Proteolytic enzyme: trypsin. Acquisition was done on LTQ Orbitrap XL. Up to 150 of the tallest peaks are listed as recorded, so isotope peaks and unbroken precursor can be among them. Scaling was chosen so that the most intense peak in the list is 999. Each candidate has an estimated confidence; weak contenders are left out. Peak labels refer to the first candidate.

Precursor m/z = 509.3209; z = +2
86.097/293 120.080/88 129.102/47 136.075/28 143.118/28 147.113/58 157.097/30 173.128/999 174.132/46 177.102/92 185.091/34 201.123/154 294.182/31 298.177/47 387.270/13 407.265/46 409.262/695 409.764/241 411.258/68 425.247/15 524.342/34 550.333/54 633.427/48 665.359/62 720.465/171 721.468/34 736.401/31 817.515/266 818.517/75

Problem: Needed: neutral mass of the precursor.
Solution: 1016.627 Da [(m/z − 1.00728) × 2].

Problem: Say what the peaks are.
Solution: y1 147.113 | y2 294.182 | y3 407.265 | y5 633.427 | y6 720.465 | y7 817.515 | y7^2+ 409.262 | b2 201.123 | b3 298.177 | y1-H2O 129.102 | a2 173.128 | PS-CO internal 157.097 | PS internal 185.091 | IPSL internal 411.258 | PSLLL internal 524.342 | imm(L/I) 86.097 | imm(F) 120.080 | a2 iso1 174.132 | y7^2+ iso1 409.764 | y6 iso1 721.468 | y7 iso1 818.517

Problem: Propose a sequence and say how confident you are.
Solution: SIPSLLLFK
Match probability: 85%
Alternative assignments: SIPSLILFK, 15%
Leucine and isoleucine cannot be told apart here.
Likely interfering peptide: GFSTATDLADYLVR (3+, m/z 510.26): y3 387.270 | y4 550.333 | y5 665.359 | y6 736.401